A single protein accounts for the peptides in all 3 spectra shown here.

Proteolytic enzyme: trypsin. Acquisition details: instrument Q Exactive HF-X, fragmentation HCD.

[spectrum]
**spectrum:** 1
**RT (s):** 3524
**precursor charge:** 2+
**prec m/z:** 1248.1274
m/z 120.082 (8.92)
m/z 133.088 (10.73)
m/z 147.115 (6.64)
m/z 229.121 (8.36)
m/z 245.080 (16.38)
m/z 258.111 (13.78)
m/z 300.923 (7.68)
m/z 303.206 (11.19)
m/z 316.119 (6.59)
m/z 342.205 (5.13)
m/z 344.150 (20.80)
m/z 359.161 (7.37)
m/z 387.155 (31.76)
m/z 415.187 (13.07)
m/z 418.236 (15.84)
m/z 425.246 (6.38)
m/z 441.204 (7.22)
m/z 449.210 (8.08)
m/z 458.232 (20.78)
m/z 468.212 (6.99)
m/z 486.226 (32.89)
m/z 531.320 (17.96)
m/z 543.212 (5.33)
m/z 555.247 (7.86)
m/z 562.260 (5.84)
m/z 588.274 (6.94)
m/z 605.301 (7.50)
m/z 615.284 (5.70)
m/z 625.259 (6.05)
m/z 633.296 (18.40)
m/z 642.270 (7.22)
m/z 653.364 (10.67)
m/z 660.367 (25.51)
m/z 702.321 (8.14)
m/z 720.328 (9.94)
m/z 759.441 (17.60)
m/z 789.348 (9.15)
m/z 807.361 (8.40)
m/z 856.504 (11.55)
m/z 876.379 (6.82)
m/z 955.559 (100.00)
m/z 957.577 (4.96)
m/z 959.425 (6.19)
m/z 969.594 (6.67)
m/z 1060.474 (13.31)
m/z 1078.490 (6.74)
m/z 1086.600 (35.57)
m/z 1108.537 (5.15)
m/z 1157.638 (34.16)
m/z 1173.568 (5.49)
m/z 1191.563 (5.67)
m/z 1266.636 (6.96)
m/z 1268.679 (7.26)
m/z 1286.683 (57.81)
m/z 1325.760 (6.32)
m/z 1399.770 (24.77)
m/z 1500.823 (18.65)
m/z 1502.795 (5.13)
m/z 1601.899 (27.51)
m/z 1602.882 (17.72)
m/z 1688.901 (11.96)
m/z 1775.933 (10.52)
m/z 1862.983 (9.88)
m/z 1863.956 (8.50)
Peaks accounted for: {"147.115": "y_1", "303.206": "y_3", "418.236": "y_4", "531.320": "y_5", "660.367": "y_6", "759.441": "y_7", "955.559": "y_9", "1086.600": "y_10", "1157.638": "y_11", "1286.683": "y_12", "1399.770": "y_13", "1500.823": "y_14", "1688.901": "y_16", "1775.933": "y_17", "258.111": "b_3", "387.155": "b_4", "486.226": "b_5", "633.296": "b_6", "720.328": "b_7", "807.361": "b_8", "1268.679": "y_12-H2O", "468.212": "b_5-H2O", "615.284": "b_6-H2O", "702.321": "b_7-H2O", "789.348": "b_8-H2O", "876.379": "b_9-H2O", "1078.490": "b_11-H2O", "1191.563": "b_12-H2O", "359.161": "a_4", "458.232": "a_5", "605.301": "a_6", "229.121": "int(EV)", "245.080": "int(DE)", "316.119": "int(ADE)", "342.205": "int(VEI)", "344.150": "int(DEV)", "415.187": "int(ADEV)", "425.246": "int(PVVE)", "653.364": "int(PVVEID)", "120.082": "F immonium"}
Putative peptide: AADEVFSSSTTIEAMPVVEIDGVK 0.99

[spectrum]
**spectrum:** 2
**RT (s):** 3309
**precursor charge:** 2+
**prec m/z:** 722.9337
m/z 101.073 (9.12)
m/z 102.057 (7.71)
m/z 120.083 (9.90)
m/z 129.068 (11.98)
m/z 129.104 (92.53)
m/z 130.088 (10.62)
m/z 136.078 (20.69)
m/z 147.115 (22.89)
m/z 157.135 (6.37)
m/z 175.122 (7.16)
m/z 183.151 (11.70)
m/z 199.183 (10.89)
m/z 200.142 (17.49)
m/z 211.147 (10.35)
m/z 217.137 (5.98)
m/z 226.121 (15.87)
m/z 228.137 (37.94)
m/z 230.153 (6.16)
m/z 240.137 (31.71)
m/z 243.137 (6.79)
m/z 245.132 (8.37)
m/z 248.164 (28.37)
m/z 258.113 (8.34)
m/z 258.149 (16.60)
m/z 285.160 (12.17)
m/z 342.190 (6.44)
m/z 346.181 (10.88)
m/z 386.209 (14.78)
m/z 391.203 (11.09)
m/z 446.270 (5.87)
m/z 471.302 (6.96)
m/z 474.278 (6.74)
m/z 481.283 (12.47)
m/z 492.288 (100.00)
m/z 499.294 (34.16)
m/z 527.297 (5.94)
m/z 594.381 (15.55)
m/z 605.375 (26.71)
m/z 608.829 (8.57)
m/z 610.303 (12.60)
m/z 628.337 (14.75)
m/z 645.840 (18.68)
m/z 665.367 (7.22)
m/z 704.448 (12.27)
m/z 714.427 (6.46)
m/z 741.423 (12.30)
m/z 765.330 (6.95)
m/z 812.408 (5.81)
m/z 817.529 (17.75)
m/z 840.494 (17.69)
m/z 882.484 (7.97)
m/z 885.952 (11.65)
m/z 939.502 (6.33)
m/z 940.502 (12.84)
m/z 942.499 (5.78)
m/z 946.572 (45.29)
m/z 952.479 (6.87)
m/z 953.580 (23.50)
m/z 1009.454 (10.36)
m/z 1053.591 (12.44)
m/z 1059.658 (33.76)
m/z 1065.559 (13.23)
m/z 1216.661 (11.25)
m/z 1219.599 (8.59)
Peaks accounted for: {"147.115": "y_1", "248.164": "y_2", "492.288": "y_4", "605.375": "y_5", "704.448": "y_6", "817.529": "y_7", "946.572": "y_8", "1059.658": "y_9", "594.381": "y_10 2+", "129.068": "b_2", "258.113": "b_3", "386.209": "b_4", "499.294": "b_5", "628.337": "b_6", "741.423": "b_7", "840.494": "b_8", "953.580": "b_9", "129.104": "y_1-H2O", "130.088": "y_1-NH3", "230.153": "y_2-H2O", "474.278": "y_4-H2O", "481.283": "b_5-H2O", "101.073": "a_2", "471.302": "a_5", "714.427": "precursor-NH3 2+", "183.151": "int(LP-CO)", "211.147": "int(LP)", "217.137": "int(PF-CO)", "240.137": "int(EK-H2O)", "243.137": "int(IE)", "245.132": "int(PF)", "258.149": "int(EK)", "346.181": "int(PFT)", "102.057": "E immonium", "120.083": "F immonium"}
Putative peptide: GAEKIELVLPFTK 0.99

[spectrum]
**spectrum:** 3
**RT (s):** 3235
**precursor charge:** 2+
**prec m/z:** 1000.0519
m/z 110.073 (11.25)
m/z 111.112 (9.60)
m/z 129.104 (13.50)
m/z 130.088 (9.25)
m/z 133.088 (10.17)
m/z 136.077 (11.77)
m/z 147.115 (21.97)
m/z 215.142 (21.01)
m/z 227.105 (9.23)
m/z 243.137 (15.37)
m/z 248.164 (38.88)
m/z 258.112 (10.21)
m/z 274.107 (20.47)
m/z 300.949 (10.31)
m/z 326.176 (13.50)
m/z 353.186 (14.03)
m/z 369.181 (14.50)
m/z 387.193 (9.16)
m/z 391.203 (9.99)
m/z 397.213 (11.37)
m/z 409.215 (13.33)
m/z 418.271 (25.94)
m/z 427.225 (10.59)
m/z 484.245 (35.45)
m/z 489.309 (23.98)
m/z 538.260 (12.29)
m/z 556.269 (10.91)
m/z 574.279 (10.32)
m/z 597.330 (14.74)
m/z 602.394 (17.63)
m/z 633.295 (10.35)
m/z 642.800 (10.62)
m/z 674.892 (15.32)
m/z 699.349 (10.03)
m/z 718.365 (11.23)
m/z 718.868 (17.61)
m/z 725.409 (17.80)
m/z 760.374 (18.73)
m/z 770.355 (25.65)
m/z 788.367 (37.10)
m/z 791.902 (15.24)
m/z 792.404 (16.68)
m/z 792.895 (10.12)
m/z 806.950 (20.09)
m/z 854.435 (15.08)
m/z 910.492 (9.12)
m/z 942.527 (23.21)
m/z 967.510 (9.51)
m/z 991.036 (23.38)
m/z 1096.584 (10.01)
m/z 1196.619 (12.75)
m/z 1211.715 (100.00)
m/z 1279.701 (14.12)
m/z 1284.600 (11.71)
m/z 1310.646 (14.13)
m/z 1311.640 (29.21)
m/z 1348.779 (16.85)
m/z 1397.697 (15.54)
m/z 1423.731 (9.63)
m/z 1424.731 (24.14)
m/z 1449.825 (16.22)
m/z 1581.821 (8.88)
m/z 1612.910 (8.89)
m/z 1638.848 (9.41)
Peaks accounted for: {"147.115": "y_1", "248.164": "y_2", "418.271": "y_4", "489.309": "y_5", "602.394": "y_6", "1211.715": "y_12", "1348.779": "y_13", "674.892": "y_13 2+", "1449.825": "y_14", "806.950": "y_15 2+", "942.527": "y_18 2+", "274.107": "b_3", "387.193": "b_4", "788.367": "b_7", "1284.600": "b_12", "642.800": "b_12 2+", "1397.697": "b_13", "699.349": "b_13 2+", "1581.821": "b_15", "1638.848": "b_16", "129.104": "y_1-H2O", "130.088": "y_1-NH3", "369.181": "b_4-H2O", "633.295": "b_6-H2O", "770.355": "b_7-H2O", "760.374": "a_7", "991.036": "precursor-H2O 2+", "215.142": "int(TI)", "110.073": "H immonium", "136.077": "Y immonium"}
Putative peptide: DGTIYTHPDGNLILAGITK 0.90

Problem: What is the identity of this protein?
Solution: D-alanine aminotransferase (dat, A0AAW9K5R7, Carnobacterium maltaromaticum).

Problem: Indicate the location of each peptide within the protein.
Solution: GAEKIELVLPFTK (54-66), DGTIYTHPDGNLILAGITK (190-208), AADEVFSSSTTIEAMPVVEIDGVK (234-257).

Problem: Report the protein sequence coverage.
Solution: They cover 20% of the protein, 56 of its 286 residues.